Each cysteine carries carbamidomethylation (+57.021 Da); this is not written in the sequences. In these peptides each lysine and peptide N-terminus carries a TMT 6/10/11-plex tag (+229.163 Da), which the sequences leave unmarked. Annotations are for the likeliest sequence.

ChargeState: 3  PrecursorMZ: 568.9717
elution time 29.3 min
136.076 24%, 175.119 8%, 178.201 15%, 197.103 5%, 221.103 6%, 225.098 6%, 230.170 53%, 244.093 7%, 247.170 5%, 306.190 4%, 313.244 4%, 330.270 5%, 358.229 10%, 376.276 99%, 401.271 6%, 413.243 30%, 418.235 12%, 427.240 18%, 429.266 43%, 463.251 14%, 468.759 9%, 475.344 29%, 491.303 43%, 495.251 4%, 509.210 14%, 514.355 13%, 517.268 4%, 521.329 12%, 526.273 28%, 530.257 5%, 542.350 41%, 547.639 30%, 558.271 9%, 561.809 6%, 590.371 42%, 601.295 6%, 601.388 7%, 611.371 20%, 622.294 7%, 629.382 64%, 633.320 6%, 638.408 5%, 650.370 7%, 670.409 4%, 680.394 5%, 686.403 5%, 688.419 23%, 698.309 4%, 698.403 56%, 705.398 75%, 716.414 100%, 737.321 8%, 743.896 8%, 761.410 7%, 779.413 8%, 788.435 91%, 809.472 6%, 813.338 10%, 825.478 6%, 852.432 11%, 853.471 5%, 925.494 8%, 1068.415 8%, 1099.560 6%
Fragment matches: y1 +K = 376.276, y2 +D = 491.303, y3 +V = 590.371, y4 +D = 705.398, y5 +M[Oxidation] = 852.432, y6^2 +H = 495.251, b2 +GA = 358.229, b3 +A = 429.266, b4 +I = 542.350, b5 +S = 629.382, b6 +S = 716.414, b7 +H = 853.471, b7^2 = 427.240, b9^2 +M[Oxidation]D = 558.271, y5-CH4SO = 788.435, y6-CH4SO = 925.494, y6-CH4SO^2 = 463.251, y7-NH3^2 = 530.257, y8-CH4SO = 1099.560, b5-H2O = 611.371, b6-H2O = 698.403, b7-H2O^2 = 418.235, a3 = 401.271, a4 = 514.355, a5 = 601.388, a6 = 688.419, a7 = 825.478, prec-CH4SO^3 = 547.639, int(SH-CO) = 197.103, int(SH) = 225.098, intact tag = 230.170
Likeliest peptide: GAAISSHM[Oxidation]DVDK
Probability: 0.99
Calculated monoisotopic mass: 1703.8918 Da; Backbone bonds with an ion: 10 of 11; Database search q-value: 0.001; Specificity: one end was not made by the enzyme

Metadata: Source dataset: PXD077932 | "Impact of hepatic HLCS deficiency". The sample material stems from Mus musculus. The sample: run type: fraction series; material: liver; genotype: Hlcs floxed; time: 24 h fasted; tmt mix: eGFP-injected control and iCre-injected Hlcs liver knockout; fraction: 16. The protein sample was treated with trypsin for digestion. Instrument: Orbitrap Fusion Lumos (fragmentation by HCD).